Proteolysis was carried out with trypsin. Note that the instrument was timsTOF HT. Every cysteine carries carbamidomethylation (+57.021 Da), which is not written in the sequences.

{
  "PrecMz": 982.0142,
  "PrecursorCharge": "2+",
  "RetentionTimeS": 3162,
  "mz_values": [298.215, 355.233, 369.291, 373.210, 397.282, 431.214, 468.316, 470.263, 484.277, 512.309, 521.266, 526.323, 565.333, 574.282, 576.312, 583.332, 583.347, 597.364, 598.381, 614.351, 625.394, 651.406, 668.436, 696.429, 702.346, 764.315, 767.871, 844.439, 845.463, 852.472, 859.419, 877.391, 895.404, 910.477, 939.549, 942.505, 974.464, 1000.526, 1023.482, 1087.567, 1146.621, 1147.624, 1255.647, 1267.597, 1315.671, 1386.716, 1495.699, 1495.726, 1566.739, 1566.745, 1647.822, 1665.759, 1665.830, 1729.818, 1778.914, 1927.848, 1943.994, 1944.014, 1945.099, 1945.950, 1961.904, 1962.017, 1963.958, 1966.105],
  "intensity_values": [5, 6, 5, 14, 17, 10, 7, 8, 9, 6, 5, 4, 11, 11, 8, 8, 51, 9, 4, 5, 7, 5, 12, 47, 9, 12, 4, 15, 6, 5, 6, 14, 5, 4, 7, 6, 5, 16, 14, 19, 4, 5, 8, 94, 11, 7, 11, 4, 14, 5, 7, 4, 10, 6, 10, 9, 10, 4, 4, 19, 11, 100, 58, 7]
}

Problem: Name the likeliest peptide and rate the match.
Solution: ALIVADLPFGTYQSNPEK
Confidence: firm

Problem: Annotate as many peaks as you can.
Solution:
373.21 y3
574.28 y5
702.35 y6
1023.48 y9
1267.60 y11
1495.70 y13
1566.75 y14
1665.83 y15
1778.91 y16
298.22 b3
397.28 b4
468.32 b5
583.35 b6
696.43 b7
1647.82 y15-H2O
565.33 b6-H2O
668.44 a7

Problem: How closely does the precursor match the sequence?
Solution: m/z (calc) = 982.0122; error = +2.0 ppm.

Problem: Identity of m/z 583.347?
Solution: mz=583.347; ion=b6; description=the first 6 residues (ALIVAD), charge 1+

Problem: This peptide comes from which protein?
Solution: 3-methyl-2-oxobutanoate hydroxymethyltransferase (panB, A0A3M7TED0), residues 85 to 102.